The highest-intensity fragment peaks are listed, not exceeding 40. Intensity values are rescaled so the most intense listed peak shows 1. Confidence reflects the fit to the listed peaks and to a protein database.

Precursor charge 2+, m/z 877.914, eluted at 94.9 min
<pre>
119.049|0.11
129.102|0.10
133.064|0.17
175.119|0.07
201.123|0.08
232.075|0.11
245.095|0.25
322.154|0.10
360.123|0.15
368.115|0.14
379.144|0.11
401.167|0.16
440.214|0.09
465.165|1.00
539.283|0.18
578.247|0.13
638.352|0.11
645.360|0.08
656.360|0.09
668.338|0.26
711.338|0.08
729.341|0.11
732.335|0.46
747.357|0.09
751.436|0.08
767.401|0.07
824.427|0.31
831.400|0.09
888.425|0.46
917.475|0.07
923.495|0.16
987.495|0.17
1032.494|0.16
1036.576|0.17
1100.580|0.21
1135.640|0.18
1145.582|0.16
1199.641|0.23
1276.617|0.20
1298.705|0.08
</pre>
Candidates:
#1 TGSGETITPSFVLPM[Oxidation]DS, very likely
#2 AC[Carbamidomethyl]FVMLDEETQALAR at M+1, long shot
PTMs: oxidation on M15
Intensity explained: 25%
Bonds covered: 4 of 16
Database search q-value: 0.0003
From protein: Encapsulin nanocompartment protein Rv1762c (Rv1762c, O06797)
Residues: 246-262
Species: Mycobacterium tuberculosis
Residues the ladder does not order: T1-T8, P9-V12, M15-S17
Interpreted peaks for the leading candidate:
368.115 y3
465.165 y4
578.247 y5
747.357 b8
401.167 y4-CH4SO
729.341 b8-H2O
360.123 int PM[Oxidation]D
Apparently also in the isolation window: DLAGTVVLVGVPTPDM[Oxidation]R/2 at m/z 878.47, with y1 175.119, y2 322.154, b7 656.360, y6 732.335, y7 831.400, y8 888.425, y9 987.495, y10 1100.580, y11 1199.641, y12 1298.705

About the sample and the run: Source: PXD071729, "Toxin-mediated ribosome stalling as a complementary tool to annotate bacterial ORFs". Derived from Mycobacterium tuberculosis H37Rv. Enzyme used for proteolysis: trypsin. Analysis was carried out on Orbitrap Eclipse.